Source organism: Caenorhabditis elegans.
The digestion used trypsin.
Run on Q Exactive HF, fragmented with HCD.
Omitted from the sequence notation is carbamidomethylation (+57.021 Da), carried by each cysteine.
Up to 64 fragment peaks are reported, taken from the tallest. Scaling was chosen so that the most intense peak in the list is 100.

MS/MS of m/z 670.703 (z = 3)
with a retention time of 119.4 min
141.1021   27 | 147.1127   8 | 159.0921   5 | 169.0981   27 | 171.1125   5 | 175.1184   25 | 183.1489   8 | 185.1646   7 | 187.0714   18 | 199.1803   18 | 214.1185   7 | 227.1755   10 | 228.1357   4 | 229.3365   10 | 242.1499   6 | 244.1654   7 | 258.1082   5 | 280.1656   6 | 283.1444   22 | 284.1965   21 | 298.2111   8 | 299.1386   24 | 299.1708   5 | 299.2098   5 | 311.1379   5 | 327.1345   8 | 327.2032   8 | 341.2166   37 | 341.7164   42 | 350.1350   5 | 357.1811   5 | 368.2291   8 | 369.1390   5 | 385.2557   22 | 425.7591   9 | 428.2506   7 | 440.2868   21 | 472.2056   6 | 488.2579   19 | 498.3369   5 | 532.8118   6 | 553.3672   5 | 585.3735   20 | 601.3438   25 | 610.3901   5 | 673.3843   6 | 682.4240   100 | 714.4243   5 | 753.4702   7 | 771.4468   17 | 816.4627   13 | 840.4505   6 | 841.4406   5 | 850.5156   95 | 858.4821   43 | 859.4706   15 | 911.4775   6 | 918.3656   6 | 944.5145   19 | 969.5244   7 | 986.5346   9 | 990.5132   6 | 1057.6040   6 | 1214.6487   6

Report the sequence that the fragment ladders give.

Precursor: m/z 670.703; charge: 3+; neutral mass: 2009.087 Da.

The y ladder begins at 19.018 (water plus a proton) and is read from the C-terminus:
y1 175.1184: +156.1006 = R
y ion 488.2579: +313.1395 = a gap (residues unknown)
y ion 601.3438: +113.0859 = L/I
y ion 714.4243: +113.0805 = L/I
y ion 771.4468: +57.0225 = G
y ion 858.4821: +87.0353 = S
y ion 986.5346: +128.0525 = Q
y ion 1214.6487: +228.1141 = a gap, perhaps D + L/I, or E + V
The last y ion falls 795.45 short of MH+, which corresponds to a gap (residues unknown)

Reading the b ions from the N-terminus, with a proton (1.007) as the start:
b2 227.1755: +226.1682 = a gap consistent with L/I + L/I
b3 298.2111: +71.0356 = A
b5 440.2868: +142.0757 = a gap consistent with A + A
b6 553.3672: +113.0804 = L/I
b7 610.3901: +57.0229 = G
b ion 911.4775: +301.0874 = a gap, perhaps D + W

Joining the ladders at b 610.3901 and y 1214.6487: 186.06 = a gap, perhaps W, or A + D, or E + G
Joining the ladders at b 911.4775 and y 1214.6487: 115.02 = D
Joining the ladders at b 911.4775 and y 986.5346: 113.09 = L/I

Reading, N- to C-terminus: {226.1682}A{142.0757}LG{186.06}DLQSGLL{313.1395}R (unresolved stretches are given as masses). Each L may be isoleucine.

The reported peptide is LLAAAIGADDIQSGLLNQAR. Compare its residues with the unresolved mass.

The gap of 226.1682 is LL, calculated 226.168.
The gap of 142.0757 is AA, calculated 142.074.
The gap of 186.06 is AD, calculated 186.064.
The gap of 313.1395 is NQA, calculated 313.139.
Its calculated mass is 2009.091 Da, and the precursor gives 2009.087.

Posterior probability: 0.99
Fragment matches: 175.1184 [y1], 488.2579 [y4], 601.3438 [y5], 714.4243 [y6], 771.4468 [y7], 858.4821 [y8], 986.5346 [y9], 1214.6487 [y11], 227.1755 [b2], 298.2111 [b3], 440.2868 [b5], 553.3672 [b6], 610.3901 [b7], 911.4775 [b10], 841.4406 [y8-NH3], 199.1803 [a2], 214.1185 [int(AAA)], 242.1499 [int(AIG)], 284.1965 [int(GLL)], 327.2032 [int(LAAA)], 341.2166 [int(LLN)], 472.2056 [int(DDIQ)]
Apparently also in the isolation window: YFEEQYGELPAPSLPLR [z=3] - 311.1379 [b2], 385.2557 [y3], 498.3369 [y4], 585.3735 [y5], 682.4240 [y6], 850.5156 [y8]